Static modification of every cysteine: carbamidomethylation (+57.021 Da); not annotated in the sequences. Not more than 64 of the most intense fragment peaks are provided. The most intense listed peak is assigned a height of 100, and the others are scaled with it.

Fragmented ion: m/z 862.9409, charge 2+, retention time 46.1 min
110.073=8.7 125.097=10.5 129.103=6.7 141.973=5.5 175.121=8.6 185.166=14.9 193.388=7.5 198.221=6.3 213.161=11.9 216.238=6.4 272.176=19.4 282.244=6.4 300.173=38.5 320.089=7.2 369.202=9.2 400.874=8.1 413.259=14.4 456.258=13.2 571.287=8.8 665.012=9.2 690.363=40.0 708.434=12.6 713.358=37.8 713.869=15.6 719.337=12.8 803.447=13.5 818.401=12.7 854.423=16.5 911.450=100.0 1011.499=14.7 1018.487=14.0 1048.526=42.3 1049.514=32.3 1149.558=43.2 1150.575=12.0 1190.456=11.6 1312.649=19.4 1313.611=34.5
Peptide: WLLYTHPTHSWQR, probability 99%
Modifications: none; Monoisotopic mass: 1723.8583 Da; Backbone bonds with an ion: 7 of 12; Species: Homo sapiens; Neutral mass: 1723.867 Da
Peaks accounted for: 110.073 imm. H; 175.121 y1; 272.176 a2; 300.173 b2; 413.259 b3; 713.358 y5; 854.423 precursor-NH3(2+); 911.450 y7; 1048.526 y8; 1149.558 y9; 1312.649 y10

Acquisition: The sample was obtained from Homo sapiens. Fragmentation | HCD.